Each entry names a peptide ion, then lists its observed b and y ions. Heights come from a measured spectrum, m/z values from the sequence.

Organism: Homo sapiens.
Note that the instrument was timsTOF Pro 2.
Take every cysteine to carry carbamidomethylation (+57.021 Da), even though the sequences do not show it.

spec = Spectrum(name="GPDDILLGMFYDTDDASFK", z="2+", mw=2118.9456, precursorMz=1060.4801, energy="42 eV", mz=[270.108,385.135,498.219,611.304,724.388,783.352,1208.511,1339.551,1396.573,1509.657], abundance=[66.4,100.0,85.2,45.6,64.4,91.1,50.5,40.6,42.6,21.8], label=["b3","b4","b5","b6","b7","y7","y10","y11","y12","y13"])

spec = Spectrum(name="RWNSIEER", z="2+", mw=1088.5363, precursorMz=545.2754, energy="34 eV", mz=[544.263,546.288,633.320,657.347,747.363,786.389,915.432,933.442], abundance=[55.0,41.3,56.0,100.0,42.2,22.0,56.0,34.9], label=["b4","y4","y5","b5","y6","b6","b7","y7"])

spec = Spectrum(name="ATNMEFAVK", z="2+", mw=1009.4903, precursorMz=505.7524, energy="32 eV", mz=[317.218,464.287,593.329,694.286,724.370,765.324,838.413,864.392,939.460], abundance=[67.0,28.7,50.0,21.3,60.6,9.6,100.0,58.5,42.6], label=["y3","y4","y5","b6","y6","b7","y7","b8","y8"])

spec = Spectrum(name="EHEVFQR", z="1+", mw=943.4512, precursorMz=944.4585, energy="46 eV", mz=[396.151,450.246,495.220,549.314,642.288], abundance=[100.0,88.5,90.4,44.2,84.6], label=["b3","y3","b4","y4","b5"])

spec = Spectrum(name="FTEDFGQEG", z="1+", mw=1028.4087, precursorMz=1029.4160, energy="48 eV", mz=[378.166,390.162,493.193,537.230,640.261,652.257,697.283,781.300,825.341,882.348,954.384], abundance=[68.2,80.0,71.8,77.6,82.4,48.2,38.8,57.7,100.0,97.7,81.2], label=["b3","y4","b4","y5","b5","y6","b6","y7","b7","y8","b8"])

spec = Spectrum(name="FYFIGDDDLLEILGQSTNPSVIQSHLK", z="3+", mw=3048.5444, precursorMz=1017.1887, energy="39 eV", mz=[311.139,458.207,504.795,571.292,612.341,612.346,628.313,725.430,743.340,748.397,804.939,861.481,926.002,982.544,1008.584,1096.600,1154.113,1211.627,1240.137,1296.679,1328.604,1370.214], abundance=[92.5,82.8,95.7,48.4,36.5,95.7,9.7,32.3,36.5,96.8,93.6,36.5,100.0,26.9,59.1,67.7,79.6,85.0,98.9,51.6,53.8,63.4], label=["b2","b3","y9++","b4","y11++","y5","b5","y6","b6","y14++","y15++","y16++","y17++","y18++","y9","y20++","y21++","y22++","y23++","y24++","b11","y25++"])